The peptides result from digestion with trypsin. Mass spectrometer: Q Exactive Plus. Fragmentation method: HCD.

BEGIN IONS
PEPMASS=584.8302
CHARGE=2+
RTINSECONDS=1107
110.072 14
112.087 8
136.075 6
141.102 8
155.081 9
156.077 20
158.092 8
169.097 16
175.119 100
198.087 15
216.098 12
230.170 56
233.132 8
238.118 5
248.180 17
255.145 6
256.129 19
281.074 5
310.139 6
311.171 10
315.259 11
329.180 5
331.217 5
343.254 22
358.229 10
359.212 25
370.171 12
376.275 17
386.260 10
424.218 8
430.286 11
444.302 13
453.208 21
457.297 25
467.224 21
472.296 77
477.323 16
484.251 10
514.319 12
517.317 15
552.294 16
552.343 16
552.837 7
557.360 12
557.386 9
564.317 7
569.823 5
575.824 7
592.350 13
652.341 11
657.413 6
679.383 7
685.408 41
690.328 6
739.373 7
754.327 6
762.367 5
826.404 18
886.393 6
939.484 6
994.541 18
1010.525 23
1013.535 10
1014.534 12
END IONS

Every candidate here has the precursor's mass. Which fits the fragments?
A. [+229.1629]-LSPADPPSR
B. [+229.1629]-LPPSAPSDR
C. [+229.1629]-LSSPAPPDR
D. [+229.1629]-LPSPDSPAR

[+229.1629]-LSSPAPPDR, option C. Number of matched b and y ions: 6 for A, 4 for B, 10 for C and 4 for D.

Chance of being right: 0.99
Labelled peaks: 175.119 y1+ +R, 484.251 y4+ +PPD, 652.341 y6+ +PA, 739.373 y7+ +S, 826.404 y8+ +S, 343.254 b1+ +[+229.1629]-L, 430.286 b2+ +S, 517.317 b3+ +S, 685.408 b5+ +PA, 994.541 b8+ +PPD, 158.092 y1-NH3+, 370.171 y3-NH3+, 467.224 y4-NH3+, 315.259 a1+, 657.413 a5+, 575.824 p-H2O++, 238.118 int. SPA-H2O, 256.129 int. SPA, 310.139 int. PPD, 112.087 Imm-R-NH3, 230.170 intact tag